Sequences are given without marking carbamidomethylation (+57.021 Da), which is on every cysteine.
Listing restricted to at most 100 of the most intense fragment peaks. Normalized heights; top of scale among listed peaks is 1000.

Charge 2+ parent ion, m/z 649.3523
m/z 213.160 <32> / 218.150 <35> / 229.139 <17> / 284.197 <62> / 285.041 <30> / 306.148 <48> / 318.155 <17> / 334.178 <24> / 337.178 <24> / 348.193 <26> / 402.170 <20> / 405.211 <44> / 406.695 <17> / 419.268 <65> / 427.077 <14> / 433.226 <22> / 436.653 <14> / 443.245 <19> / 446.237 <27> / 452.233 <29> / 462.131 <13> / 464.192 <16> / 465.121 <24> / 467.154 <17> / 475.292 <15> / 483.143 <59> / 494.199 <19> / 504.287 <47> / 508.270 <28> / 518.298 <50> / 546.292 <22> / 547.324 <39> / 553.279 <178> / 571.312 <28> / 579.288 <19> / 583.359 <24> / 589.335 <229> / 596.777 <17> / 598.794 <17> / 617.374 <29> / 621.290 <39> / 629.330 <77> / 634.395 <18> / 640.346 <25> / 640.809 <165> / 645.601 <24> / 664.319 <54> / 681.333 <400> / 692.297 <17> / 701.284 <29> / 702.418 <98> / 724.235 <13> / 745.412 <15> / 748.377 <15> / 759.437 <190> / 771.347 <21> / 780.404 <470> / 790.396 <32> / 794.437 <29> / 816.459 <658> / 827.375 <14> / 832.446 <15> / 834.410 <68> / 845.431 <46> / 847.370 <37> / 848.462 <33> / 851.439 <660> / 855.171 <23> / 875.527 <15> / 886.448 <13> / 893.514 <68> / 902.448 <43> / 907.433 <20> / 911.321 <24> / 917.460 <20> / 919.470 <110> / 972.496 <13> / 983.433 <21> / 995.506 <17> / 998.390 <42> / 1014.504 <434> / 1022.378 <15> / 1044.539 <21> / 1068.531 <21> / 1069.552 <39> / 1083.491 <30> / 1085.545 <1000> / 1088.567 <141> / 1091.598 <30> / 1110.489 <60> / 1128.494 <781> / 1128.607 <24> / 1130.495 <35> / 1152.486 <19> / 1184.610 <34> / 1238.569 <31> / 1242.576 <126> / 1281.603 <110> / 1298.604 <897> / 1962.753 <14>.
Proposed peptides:
- IVAYAVQTNYR - 99%
Mods: none | Elemental formula: C59H92N16O17 | Monoisotopic mass: 1296.6826 Da | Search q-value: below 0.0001 | Measured neutral mass: 1296.690 Da
Peak labels: y9 = 1085.545; y7 = 851.439; y6 = 780.404; y8 = 1014.504; y5 = 681.333; y4 = 553.279; y7-NH3 = 834.410; b3 = 284.197; b5 = 518.298; AYA internal = 306.148; y10 = 1184.610; b2 = 213.160; b6 = 617.374; y3 = 452.233; precursor-H2O++ = 640.346; VAY internal = 334.178; y9-NH3 = 1068.531

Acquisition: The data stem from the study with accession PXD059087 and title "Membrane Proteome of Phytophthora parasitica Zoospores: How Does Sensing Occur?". The sample was sourced from Phytophthora nicotianae. Recorded for this sample: material: zoospore flagella membrane fraction; time: zoospore stage; medium: V8 liquid medium, then 2% water agar for 7 days, zoospores released in water; extract: membrane-enriched (Mem-PER), SDS-PAGE gel band in-gel tryptic digest. The proteins were cleaved with trypsin. Run on timsTOF Pro.